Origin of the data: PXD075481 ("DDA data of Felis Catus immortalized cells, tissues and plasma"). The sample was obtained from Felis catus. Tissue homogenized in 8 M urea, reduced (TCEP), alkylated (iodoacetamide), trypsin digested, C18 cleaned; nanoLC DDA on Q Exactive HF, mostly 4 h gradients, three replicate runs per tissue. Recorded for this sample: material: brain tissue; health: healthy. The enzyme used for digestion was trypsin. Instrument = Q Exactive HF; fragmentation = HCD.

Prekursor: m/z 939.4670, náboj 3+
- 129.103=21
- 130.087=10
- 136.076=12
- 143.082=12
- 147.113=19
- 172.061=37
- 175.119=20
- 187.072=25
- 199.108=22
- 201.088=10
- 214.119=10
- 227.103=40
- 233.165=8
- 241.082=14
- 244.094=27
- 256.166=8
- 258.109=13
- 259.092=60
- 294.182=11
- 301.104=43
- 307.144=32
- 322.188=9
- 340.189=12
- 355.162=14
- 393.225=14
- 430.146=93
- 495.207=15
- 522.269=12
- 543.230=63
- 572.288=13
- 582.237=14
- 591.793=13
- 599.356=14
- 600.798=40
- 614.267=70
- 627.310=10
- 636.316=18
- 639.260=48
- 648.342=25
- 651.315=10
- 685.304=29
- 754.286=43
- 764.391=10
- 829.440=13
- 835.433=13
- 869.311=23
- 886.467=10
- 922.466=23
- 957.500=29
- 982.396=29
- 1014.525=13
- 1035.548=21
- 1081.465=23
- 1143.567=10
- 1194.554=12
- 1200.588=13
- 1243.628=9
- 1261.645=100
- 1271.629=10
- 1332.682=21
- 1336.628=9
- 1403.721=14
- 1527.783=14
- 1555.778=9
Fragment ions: y1 (175.119) | internal AAA (214.119) | internal GEG (244.094) | internal EGA (258.109) | y2 (322.188) | internal PEL (340.189) | y3 (393.225) | y4 (522.269) | b11²⁺ (572.288) | b12-H2O²⁺ (591.793) | b5 (599.356) | b12²⁺ (600.798) | b13-H2O²⁺ (627.310) | b13²⁺ (636.316) | y5 (651.315) | y6 (764.391) | b7 (829.440) | y7 (835.433) | b8 (886.467) | y8 (922.466) | b9 (957.500) | b10 (1014.525) | y9 (1035.548) | b11 (1143.567) | b12 (1200.588) | y11-H2O (1243.628) | y11 (1261.645) | b13 (1271.629) | y12 (1332.682) | y13 (1403.721) | y15-H2O (1527.783) | b17 (1555.778)
Match: RLSLETEGAGEGAAAAAPELSALEEAFR [secure]
Precursor error: -7.0 ppm; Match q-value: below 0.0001; From protein: Tubulin polymerization promoting protein (TPPP, A0ABI7VPM0); Precursor neutral mass: 2815.379 Da; Residues the ladder does not order: R1-E5, T6-E7, P18-E19